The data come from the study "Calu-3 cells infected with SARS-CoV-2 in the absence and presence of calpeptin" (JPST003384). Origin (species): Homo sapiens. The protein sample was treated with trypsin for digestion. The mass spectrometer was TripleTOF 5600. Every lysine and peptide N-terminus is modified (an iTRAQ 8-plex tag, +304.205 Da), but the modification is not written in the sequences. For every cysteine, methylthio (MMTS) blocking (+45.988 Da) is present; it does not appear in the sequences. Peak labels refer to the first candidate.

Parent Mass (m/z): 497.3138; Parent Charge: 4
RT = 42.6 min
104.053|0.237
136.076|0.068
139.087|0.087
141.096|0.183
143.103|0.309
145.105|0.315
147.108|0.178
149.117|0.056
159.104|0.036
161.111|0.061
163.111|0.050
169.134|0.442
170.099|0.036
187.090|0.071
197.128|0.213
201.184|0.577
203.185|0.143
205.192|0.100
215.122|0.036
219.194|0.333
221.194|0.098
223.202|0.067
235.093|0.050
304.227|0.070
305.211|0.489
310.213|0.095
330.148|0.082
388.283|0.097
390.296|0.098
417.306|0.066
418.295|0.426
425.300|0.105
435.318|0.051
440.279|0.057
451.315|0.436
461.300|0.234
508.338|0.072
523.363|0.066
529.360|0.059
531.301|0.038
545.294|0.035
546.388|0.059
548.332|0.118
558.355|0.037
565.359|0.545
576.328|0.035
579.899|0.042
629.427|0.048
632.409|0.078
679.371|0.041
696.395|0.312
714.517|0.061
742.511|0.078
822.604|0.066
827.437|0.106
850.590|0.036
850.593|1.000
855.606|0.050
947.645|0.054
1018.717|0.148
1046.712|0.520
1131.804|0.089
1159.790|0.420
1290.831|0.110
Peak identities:
451.32: y(1)
565.36: y(2)
696.40: y(3)
827.44: y(4)
418.30: b(1)
850.59: b(2)
947.65: b(3)
1046.71: b(4)
1159.79: b(5)
1290.83: b(6)
548.33: y(2)-NH3
679.37: y(3)-NH3
390.30: a(1)
822.60: a(2)
1018.72: a(4)
1131.80: a(5)
169.13: internal PV-CO
197.13: internal PV
310.21: internal PVL
629.43: internal KPV
742.51: internal KPVL
104.05: imm(M)
305.21: cleaved tag
ID: IKPVLMMNK (confidence 99%)
Mass error: -1.8 ppm
Bond coverage: 8 of 8
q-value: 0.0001
Source protein: Elongation factor 2 (EEF2, P13639)
Residues: 151-159
Species: Homo sapiens
Order taken from the database: none